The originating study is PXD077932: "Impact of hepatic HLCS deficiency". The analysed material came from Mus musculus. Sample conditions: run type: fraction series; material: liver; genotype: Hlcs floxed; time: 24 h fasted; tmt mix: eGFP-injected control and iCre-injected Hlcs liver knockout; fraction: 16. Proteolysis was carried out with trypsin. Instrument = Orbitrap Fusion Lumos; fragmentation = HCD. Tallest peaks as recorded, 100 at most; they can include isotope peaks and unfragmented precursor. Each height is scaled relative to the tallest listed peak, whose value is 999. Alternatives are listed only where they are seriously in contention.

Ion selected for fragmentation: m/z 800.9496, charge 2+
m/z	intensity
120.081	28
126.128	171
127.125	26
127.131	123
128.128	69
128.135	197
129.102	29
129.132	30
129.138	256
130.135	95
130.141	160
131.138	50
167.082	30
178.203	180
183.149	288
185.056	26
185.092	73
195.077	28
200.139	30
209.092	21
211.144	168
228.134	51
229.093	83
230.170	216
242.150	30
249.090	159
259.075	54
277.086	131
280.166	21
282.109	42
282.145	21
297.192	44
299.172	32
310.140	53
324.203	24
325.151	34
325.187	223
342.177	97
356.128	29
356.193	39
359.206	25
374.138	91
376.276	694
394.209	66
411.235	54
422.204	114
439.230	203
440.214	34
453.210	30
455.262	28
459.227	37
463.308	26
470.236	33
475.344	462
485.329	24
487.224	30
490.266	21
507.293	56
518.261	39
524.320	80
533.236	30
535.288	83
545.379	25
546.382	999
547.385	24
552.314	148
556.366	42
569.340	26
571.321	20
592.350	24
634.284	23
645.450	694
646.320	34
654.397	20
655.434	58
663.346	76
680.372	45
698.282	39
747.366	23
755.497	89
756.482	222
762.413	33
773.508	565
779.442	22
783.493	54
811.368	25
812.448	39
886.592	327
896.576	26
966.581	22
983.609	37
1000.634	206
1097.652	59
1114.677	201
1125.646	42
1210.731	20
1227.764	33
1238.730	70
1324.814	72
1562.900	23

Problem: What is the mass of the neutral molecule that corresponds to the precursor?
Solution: From (m/z − 1.00728) × 2 we get 1599.885 Da.

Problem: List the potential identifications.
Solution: M(+15.99)EPLNNLQVAVK(+229.16)
Estimated confidence: very strong, 99%
Next best: none

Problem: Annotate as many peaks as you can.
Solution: reporter ion (126.13) | reporter ion (127.13) | reporter ion (127.13) | reporter ion (128.13) | reporter ion (128.14) | reporter ion (129.13) | reporter ion (129.14) | reporter ion (130.14) | reporter ion (130.14) | reporter ion (131.14) | int(PL-CO) (183.15) | int(LN-CO) (200.14) | int(PL) (211.14) | int(LN) (228.13) | int(NN) (229.09) | cleaved tag (230.17) | int(LQ) (242.15) | a2 (249.09) | b2-H2O (259.08) | b2 (277.09) | int(QVA) (299.17) | b3-CH4SO (310.14) | int(PLN) (325.19) | int(LNN) (342.18) | b3-H2O (356.13) | int(NLQ) (356.19) | b3 (374.14) | y1 (376.28) | int(PLNN) (439.23) | int(LNNL) (455.26) | a4 (459.23) | int(NNLQ) (470.24) | y2 (475.34) | b4 (487.22) | y3 (546.38) | y3 iso1 (547.39) | int(PLNNL) (552.31) | y4 (645.45) | y10-NH3++ (654.40) | int(PLNNLQ) (680.37) | b6-NH3 (698.28) | y5-NH3 (756.48) | y5 (773.51) | b7-NH3 (811.37) | y6 (886.59) | y7-NH3 (983.61) | y7 (1000.63) | y8-NH3 (1097.65) | y8 (1114.68) | y9-NH3 (1210.73) | y9 (1227.76) | y10 (1324.81)